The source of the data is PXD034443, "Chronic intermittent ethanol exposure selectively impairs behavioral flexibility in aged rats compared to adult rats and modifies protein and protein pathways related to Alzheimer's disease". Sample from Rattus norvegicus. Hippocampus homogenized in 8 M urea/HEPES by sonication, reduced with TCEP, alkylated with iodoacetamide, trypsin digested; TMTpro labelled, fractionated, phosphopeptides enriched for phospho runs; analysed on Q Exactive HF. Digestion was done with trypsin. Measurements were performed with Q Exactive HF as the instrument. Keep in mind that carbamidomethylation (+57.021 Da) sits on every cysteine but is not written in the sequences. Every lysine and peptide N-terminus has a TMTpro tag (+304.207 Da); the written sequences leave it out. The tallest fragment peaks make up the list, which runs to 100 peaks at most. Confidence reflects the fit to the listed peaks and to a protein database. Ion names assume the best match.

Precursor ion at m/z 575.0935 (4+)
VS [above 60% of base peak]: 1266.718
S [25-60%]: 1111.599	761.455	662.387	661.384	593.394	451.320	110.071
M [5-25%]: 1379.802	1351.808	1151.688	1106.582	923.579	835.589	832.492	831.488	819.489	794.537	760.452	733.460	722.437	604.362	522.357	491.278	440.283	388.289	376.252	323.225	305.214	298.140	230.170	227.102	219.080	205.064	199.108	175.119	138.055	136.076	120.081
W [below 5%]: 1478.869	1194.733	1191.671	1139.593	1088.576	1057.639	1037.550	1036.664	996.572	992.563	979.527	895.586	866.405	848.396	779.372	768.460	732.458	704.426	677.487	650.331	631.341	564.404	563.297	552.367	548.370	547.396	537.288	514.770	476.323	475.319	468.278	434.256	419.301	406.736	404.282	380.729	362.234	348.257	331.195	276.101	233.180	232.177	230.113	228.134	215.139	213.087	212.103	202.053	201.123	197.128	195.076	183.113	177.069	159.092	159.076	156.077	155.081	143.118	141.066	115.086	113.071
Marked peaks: 451.32: y1 +K, 522.36: y2 +A, 593.39: y3 +A, 722.44: y4 +E, 819.49: y5 +P, 362.23: b1 +G, 794.54: b2 +K, 923.58: b3 +E, 1036.66: b4 +L, 1151.69: b5 +D, 1266.72: b6 +D, 1379.80: b7 +L, 1478.87: b8 +V, 704.43: y4-H2O, 895.59: a3, 1351.81: a7, 298.14: int(PEA), 305.21: tag ion
Candidate peptides:
  GKELDDLVPEAAK, confident, 99%
Mods: only the fixed ones
Elemental formula: C84[13C]21H176N18[15N]6O31
Precursor mass error: -0.5 ppm
Explained intensity: 36%
Backbone bonds with an ion: 12 of 12
Source protein: SWI/SNF related, matrix associated, actin dependent regulator of chromatin, subfamily c, member 2 (Smarcc2, D4A510)
Species: Rattus norvegicus
Order taken from the database: none